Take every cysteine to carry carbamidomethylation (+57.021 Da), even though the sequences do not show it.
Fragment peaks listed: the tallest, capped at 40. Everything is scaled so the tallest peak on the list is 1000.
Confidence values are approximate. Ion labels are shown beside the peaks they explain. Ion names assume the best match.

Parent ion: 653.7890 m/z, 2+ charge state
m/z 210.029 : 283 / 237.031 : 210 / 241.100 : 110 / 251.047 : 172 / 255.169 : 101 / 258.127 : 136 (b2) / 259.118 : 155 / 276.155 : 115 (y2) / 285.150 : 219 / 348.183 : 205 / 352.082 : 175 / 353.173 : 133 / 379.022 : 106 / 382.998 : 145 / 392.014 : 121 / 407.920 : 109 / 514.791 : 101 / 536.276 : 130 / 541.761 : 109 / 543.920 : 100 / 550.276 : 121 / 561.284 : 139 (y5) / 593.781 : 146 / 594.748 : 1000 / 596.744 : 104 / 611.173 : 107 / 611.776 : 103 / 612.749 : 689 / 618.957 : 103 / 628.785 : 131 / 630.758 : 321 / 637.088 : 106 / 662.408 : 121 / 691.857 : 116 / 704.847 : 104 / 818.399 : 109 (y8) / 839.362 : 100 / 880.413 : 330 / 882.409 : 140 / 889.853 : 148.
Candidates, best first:
1. WAACGEATPSEK (confidence 0.90)
Elemental formula: C55H83N15O20S
Calculated mass: 1305.5660 Da
Error: -1.9 ppm
Intensity explained: 7%
Cleavages seen: 4 of 11
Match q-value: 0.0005
Protein's organism: Saccharomyces cerevisiae
Order taken from the database: W1-A2, A3-C4, G5-A7, T8-S10, E11-K12

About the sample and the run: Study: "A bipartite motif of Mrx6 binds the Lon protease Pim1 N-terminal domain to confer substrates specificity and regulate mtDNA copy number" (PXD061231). The sample was sourced from Saccharomyces cerevisiae. Conditions of this sample: material: mitochondria. The proteins had been digested by trypsin. Measured on impact II. Multiply charged fragments may be listed at their singly charged m/z, since the data were charge-deconvoluted.